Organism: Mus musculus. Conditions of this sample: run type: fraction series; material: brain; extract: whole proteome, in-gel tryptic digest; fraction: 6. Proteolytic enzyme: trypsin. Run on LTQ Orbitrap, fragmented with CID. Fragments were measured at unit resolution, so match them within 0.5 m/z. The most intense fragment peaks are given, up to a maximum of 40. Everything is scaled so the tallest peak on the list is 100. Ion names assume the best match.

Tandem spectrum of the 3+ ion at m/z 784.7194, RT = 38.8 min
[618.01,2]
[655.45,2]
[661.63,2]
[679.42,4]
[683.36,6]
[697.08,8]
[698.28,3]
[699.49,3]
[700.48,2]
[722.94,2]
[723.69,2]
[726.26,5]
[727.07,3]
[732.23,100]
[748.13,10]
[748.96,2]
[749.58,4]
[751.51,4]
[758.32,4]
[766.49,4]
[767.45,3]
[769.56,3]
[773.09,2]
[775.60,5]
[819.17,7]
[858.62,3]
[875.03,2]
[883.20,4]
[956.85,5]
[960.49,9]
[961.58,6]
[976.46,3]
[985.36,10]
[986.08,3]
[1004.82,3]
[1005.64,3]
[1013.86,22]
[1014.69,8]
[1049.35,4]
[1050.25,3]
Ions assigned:
m/z 960.49: y9
m/z 748.13: y14++
m/z 985.36: y19++
m/z 1013.86: y20++
m/z 732.23: y22+++
m/z 697.08: b15++
m/z 961.58: y9 isotope
Leading candidate: TGPAGGFQAAPH[Carbamidomethyl]TAAPYSQAAPAR (fair, 70%); alternatively another sequence or form (speculative, 30%)